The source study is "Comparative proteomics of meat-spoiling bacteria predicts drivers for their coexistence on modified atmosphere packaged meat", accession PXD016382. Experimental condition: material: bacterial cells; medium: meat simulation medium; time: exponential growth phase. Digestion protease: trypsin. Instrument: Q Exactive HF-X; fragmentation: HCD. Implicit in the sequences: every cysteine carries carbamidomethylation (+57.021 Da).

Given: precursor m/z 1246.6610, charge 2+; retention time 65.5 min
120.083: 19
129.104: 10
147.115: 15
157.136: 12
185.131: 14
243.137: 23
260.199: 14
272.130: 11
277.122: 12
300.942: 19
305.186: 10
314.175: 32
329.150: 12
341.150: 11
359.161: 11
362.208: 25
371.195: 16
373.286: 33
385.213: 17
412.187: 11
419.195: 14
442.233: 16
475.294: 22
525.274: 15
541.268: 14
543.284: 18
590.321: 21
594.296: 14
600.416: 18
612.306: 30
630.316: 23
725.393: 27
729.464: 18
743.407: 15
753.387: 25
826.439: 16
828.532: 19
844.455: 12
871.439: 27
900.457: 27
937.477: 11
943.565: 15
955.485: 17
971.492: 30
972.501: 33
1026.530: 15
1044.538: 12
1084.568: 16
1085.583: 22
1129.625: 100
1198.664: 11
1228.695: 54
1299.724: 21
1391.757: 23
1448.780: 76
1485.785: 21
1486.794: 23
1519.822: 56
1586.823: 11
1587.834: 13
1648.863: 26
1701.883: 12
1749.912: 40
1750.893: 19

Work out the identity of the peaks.
y1 +K at 147.115 | y2 +L at 260.199 | y3 +L at 373.286 | y5 +NI at 600.416 | y6 +E at 729.464 | y7 +V at 828.532 | y8 +D at 943.565 | y10 +GE at 1129.625 | y11 +V at 1228.695 | y12 +Y at 1391.757 | y13 +G at 1448.780 | y14 +A at 1519.822 | y15 +E at 1648.863 | y16 +T at 1749.912 | b2 +AI at 185.131 | b4 +AD at 371.195 | b5 +A at 442.233 | b6 +T at 543.284 | b7 +S at 630.316 | b8 +L at 743.407 | b9 +T at 844.455 | b11 +EA at 1044.538 | y1-H2O at 129.104 | b6-H2O at 525.274 | b7-H2O at 612.306 | b8-H2O at 725.393 | b9-H2O at 826.439 | b10-H2O at 955.485 | b11-H2O at 1026.530 | a2 at 157.136 | int(ADAT) at 359.161

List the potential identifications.
AIADATSLTEAGYVGEDVENILLK [0.99]

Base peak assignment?
m/z 1129.625 corresponds to y10, i.e. the last 10 residues (GEDVENILLK), charge 1+.